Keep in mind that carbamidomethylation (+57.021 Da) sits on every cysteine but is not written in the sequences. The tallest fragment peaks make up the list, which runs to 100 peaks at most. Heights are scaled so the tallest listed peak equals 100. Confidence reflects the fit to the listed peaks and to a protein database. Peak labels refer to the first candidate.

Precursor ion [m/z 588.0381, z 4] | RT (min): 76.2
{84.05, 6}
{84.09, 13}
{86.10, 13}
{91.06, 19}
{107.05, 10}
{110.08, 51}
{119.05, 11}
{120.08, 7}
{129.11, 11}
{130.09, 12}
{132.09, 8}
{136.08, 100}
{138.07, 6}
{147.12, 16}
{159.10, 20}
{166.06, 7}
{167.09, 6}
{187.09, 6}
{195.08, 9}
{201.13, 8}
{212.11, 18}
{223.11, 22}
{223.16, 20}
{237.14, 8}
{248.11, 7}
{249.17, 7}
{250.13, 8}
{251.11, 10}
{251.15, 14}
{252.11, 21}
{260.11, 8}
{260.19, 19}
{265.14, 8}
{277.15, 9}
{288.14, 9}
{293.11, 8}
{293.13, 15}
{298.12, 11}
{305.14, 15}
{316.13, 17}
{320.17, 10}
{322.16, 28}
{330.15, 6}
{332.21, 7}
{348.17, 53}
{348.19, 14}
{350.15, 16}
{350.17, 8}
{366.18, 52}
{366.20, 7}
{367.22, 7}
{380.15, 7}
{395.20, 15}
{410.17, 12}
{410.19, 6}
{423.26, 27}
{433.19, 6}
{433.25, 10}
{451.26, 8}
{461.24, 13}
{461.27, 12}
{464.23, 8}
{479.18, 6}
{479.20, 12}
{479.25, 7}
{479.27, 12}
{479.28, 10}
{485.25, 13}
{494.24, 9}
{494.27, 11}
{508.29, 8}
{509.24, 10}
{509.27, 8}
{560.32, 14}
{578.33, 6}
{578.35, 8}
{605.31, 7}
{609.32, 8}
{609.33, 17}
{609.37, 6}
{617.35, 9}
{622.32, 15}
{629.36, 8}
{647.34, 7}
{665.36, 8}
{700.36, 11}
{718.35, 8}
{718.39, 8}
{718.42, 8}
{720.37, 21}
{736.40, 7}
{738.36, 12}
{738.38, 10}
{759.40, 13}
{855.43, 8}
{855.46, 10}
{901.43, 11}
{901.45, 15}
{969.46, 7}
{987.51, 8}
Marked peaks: y1 = 147.12, y2 = 260.19, y3 = 423.26, y4 = 609.33, y5 = 738.38, y6 = 901.45, b3 = 366.18, b4 = 479.27, b5 = 578.33, b6 = 665.36, b7 = 736.40, b9 = 987.51, b9^2+ = 494.24, y5-H2O = 720.37, b3-H2O = 348.17, b4-H2O = 461.24, b5-H2O = 560.32, b6-H2O = 647.34, b7-H2O = 718.39, b8-H2O = 855.46, b9-H2O = 969.46, b9-H2O^2+ = 485.25, a2 = 201.13, a4 = 451.26, internal VSAH = 395.20
Best hit: EVHIVSAHNPNYSYEWYLK
How sure: very high
Theoretical neutral mass: 2348.1226 Da | Mass error: +0.3 ppm | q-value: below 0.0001 | Measured neutral mass: 2348.123 Da | Residues whose order the peaks leave open: E1-H3, H8-N9, P10-S13

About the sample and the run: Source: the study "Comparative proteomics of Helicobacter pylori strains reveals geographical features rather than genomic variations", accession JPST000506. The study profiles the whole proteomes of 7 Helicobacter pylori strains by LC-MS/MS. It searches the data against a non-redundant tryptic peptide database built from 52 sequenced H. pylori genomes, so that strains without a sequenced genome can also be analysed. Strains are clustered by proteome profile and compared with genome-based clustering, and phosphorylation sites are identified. The sample: organism: Helicobacter pylori. The digest was prepared with trypsin.